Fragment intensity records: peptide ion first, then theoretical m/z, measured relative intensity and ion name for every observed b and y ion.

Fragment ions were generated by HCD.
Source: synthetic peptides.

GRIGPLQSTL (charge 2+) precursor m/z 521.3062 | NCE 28
(132.102 20) y1
(214.130 7) b2
(233.150 36) y2
(241.148 2) b5++
(297.690 14) b6++
(320.182 12) y3
(327.214 5) b3
(361.719 31) b7++
(384.235 9) b4
(405.235 10) b8++
(448.240 3) y4
(455.759 6) b9++
(481.288 3) b5
(594.372 48) b6
(658.377 3) y6
(715.398 2) y7
(722.431 100) b7
(809.463 45) b8
(828.483 3) y8
(910.510 24) b9

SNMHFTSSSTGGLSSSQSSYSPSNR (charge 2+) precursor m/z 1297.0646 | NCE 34
(202.082 23) b2
(470.182 100) b4
(473.247 50) y4
(560.279 30) y5
(617.250 47) b5
(723.342 21) y6
(810.374 25) y7
(897.406 15) y8
(1199.529 21) y11
(1286.561 30) y12
(1513.688 26) y15
(1614.735 21) y16
(1875.832 17) y19
(1976.879 19) y20

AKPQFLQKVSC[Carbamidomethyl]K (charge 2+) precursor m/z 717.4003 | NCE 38
(147.113 33) y1
(200.139 23) b2
(297.192 5) b3
(307.143 56) y2
(394.175 78) y3
(493.244 45) y4
(569.308 11) y9++
(617.834 86) y10++
(621.339 55) y5
(681.882 6) y11++
(685.403 5) b6
(749.397 34) y6
(862.482 52) y7
(1009.550 100) y8
(1137.609 17) y9
(1234.661 45) y10

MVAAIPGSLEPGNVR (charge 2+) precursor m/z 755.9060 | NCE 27
(231.116 3) b2
(302.153 9) b3
(373.190 32) b4
(486.274 11) b5
(513.272 13) y10++
(542.305 6) y5
(569.814 2) y11++
(671.347 2) y6
(784.431 2) y7
(928.485 3) y9
(1025.537 100) y10
(1138.621 4) y11
(1209.659 3) y12
(1280.696 2) y13

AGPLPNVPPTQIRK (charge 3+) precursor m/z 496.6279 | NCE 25
(129.066 2) b2
(226.119 13) b3
(339.203 5) b4
(420.259 15) y7++
(469.793 1) y8++
(526.814 1) y9++
(550.298 1) b6
(575.341 100) y10++
(649.367 3) b7
(680.409 7) y12++
(708.920 3) y13++
(742.457 6) y6
(839.510 21) y7
(938.578 2) y8